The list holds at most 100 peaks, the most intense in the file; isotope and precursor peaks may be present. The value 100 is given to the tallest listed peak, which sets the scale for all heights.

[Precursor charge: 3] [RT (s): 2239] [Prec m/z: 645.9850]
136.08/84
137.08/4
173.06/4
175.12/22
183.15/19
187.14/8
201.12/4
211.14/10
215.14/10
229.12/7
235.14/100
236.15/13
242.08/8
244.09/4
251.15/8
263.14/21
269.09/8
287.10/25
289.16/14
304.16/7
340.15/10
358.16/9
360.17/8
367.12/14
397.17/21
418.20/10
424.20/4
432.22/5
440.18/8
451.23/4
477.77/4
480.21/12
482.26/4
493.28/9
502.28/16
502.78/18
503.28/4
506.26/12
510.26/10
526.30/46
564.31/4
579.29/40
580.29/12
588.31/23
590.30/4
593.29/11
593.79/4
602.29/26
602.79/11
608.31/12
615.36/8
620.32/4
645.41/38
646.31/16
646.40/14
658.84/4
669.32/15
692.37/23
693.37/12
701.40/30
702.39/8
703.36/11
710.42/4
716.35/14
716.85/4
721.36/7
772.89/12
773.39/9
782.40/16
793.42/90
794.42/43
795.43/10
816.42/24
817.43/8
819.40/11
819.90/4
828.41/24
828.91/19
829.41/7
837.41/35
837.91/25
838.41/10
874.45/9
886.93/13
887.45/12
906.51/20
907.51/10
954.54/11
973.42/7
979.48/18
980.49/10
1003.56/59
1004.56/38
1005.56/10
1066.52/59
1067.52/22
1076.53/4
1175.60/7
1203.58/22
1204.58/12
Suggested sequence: YVELDLHSYDLGIENR
Confidence in the match: 99%
Modified residues: none
Calculated monoisotopic mass: 1934.9374 Da
Precursor mass error: -2.2 ppm
Explained intensity: 45%
Bond coverage: 13 of 15
Source protein: Isocitrate dehydrogenase [NADP] cytoplasmic (IDH1, O75874)
Position in protein: 34-49
Observed mass: 1934.933 Da
Order not shown by the fragments: Y1-V2, G12-I13
Fragment ions: 235.14 a2; 136.08 imm Y; 1066.52 y9; 837.41 y14(2+); 701.40 y6; 602.29 y10(2+); 837.91 y14(2+) isotope; 816.42 y7; 828.41 y14-18(2+); 588.31 y5; 1203.58 y10; 175.12 y1; 1067.52 y9 isotope; 263.14 b2; 828.91 y14-18(2+) isotope; 979.48 y8; 289.16 y2; 716.35 y12(2+); 236.15 a2 isotope; 1204.58 y10 isotope; 772.89 y13(2+); 602.79 y10(2+) isotope; 593.29 y10-18(2+); 838.41 y14(2+) 2nd isotope; 418.20 y3; 340.15 int. ELD-18; 980.49 y8 isotope; 773.39 y13(2+) isotope; 358.16 int. ELD; 251.15 int. LH; 817.43 y7 isotope; 829.41 y14-18(2+) 2nd isotope; 229.12 int. VE; 593.79 y10-18(2+) isotope; 658.84 y11(2+); 716.85 y12(2+) isotope; 201.12 int. VE-28; 137.08 imm Y isotope; 244.09 int. EN

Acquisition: The sample was sourced from Homo sapiens. Recorded for this sample: run type: fraction series; strain: Hep3B; material: cells; health: hepatocellular carcinoma; method: Q Exactive, data-dependent LC-MS/MS; fraction: fraction 6. Precursors were fragmented using HCD.